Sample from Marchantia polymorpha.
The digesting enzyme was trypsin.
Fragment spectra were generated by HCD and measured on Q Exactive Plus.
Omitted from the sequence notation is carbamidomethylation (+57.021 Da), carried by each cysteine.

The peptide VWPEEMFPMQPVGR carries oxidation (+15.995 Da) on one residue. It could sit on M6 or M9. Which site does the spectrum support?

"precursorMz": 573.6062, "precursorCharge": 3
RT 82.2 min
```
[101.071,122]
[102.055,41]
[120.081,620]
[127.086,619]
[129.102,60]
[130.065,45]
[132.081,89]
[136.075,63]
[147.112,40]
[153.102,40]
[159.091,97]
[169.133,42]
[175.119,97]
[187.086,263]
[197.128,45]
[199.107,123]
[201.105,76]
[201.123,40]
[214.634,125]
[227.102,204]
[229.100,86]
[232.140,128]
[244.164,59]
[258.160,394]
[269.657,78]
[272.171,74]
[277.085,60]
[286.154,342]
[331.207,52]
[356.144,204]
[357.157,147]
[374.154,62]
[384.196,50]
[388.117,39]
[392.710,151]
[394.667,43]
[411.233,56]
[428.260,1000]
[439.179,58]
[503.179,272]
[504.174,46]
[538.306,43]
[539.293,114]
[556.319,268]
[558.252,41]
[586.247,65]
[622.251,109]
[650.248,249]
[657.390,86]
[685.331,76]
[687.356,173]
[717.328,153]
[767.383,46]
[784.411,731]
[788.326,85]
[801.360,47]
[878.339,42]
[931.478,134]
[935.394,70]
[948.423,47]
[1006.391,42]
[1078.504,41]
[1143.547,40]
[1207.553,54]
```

Compatible with y(7) 2+ at 392.710, y(6) at 687.356 and y(7) at 784.411: M6. Not compatible: M9. Modified at M6: VWPEEM[+15.9949]FPMQPVGR.

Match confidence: 99%
Fragment matches:
y(1) 175.119
y(2) 232.140
y(3) 331.207
y(4) 428.260
y(4) 2+ 214.634
y(5) 556.319
y(6) 687.356
y(7) 784.411
y(7) 2+ 392.710
y(8) 931.478
y(9) 1078.504
y(10) 1207.553
y(12) 2+ 717.328
b(2) 286.154
b(6) 788.326
b(7) 935.394
y(4)-NH3 411.233
y(5)-NH3 539.293
y(7)-NH3 767.383
y(7)-NH3 2+ 384.196
y(12)-CH4SO 2+ 685.331
y(13)-H2O 2+ 801.360
a(2) 258.160
PV-CO internal 169.133
PV internal 197.128
PE-CO internal 199.107
PM-CO internal 201.105
PE internal 227.102
PM internal 229.100
EM[+15.9949] internal 277.085
PEE internal 356.144
PMQ internal 357.157
PEEM[+15.9949] internal 503.179
PEEM[+15.9949]F internal 650.248
Q immonium 101.071
E immonium 102.055
F immonium 120.081
W immonium 159.091